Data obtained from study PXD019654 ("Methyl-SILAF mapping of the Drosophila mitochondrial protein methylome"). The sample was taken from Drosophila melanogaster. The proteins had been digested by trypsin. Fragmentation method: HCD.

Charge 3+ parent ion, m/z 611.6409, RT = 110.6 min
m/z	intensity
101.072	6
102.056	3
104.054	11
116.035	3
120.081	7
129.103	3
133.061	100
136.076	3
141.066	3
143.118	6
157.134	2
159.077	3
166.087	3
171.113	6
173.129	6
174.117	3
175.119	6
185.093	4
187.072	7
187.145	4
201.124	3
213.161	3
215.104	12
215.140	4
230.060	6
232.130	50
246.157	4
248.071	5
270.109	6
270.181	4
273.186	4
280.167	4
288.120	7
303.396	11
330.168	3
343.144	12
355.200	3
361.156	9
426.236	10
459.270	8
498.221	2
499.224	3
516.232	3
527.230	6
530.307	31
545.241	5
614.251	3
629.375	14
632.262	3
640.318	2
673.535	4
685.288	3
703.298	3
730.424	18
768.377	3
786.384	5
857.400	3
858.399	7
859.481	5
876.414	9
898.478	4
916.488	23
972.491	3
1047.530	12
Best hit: C[Carbamidomethyl]SIPSLQMGETVANVAR
Match confidence: 99%
Modifications: carbamidomethylation on C1 | Formula: C75H129N23O26S2 | Calculated monoisotopic mass: 1831.8921 Da | Intensity explained: 41% | Bond coverage: 11 of 16 | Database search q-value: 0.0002 | Specificity: one end was not made by the enzyme | Residues whose order the peaks leave open: C1-S2, P4-S5, L6-Q7, G9-E10, N14-V15
Annotated peaks:
y1: 175.119
y2: 246.157
y4: 459.270
y5: 530.307
y6: 629.375
y7: 730.424
y9: 916.488
y10: 1047.530
b2: 248.071
b3: 361.156
b5: 545.241
b7: 786.384
y9-H2O: 898.478
b2-H2O: 230.060
b3-H2O: 343.144
b5-H2O: 527.230
b6-H2O: 640.318
b7-H2O: 768.377
internal-GET-H2O: 270.109
internal-GET: 288.120
internal-ETV: 330.168
internal-PSLQ: 426.236
imm. Q: 101.072
imm. E: 102.056
imm. M: 104.054